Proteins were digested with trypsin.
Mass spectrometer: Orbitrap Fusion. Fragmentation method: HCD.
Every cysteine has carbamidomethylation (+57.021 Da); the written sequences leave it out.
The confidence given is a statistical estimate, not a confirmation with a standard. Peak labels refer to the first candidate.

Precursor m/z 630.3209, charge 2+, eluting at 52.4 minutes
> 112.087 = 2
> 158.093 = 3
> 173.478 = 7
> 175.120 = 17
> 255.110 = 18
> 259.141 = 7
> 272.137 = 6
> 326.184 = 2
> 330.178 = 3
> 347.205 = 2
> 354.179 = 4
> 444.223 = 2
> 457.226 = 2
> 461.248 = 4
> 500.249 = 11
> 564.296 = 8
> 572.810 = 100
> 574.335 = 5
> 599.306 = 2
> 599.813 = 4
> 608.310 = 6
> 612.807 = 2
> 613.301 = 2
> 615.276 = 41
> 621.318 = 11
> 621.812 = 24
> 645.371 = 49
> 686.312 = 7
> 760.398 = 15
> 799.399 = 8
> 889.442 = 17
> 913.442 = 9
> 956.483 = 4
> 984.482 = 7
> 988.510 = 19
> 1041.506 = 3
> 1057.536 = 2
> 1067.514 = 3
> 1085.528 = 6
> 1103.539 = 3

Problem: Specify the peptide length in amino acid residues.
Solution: 11 residues long.

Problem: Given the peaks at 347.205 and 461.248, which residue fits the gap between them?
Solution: The gap comes to 114.043. The residue that fits is asparagine (N), residue mass 114.043.

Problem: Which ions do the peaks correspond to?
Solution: 112.087 = R-NH3 immonium, 158.093 = y1-NH3+, 175.120 = y1+, 255.110 = b2-NH3+, 259.141 = y2-NH3+, 272.137 = b2+, 330.178 = y3-NH3+, 347.205 = y3+, 354.179 = b3-NH3+, 444.223 = y4-NH3+, 457.226 = b8++, 461.248 = y4+, 500.249 = b4+, 564.296 = y10-NH3++, 572.810 = y10++, 574.335 = y5+, 615.276 = b5+, 621.318 = parent-H2O++, 621.812 = parent-NH3++, 645.371 = y6+, 686.312 = b6+, 760.398 = y7+, 799.399 = b7+, 889.442 = y8+, 913.442 = b8+, 956.483 = a9+, 984.482 = b9+, 988.510 = y9+, 1057.536 = a10+, 1067.514 = b10-H2O+, 1085.528 = b10+

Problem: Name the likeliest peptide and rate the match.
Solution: DRVEDALNATR
Confidence in the match: 0.99

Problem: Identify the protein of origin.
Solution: Chaperonin GroEL (groEL, Q72AL6), residues 394 to 404.

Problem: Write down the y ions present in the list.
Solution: y1, y3, y4, y5, y6, y7, y8, y9 and y10.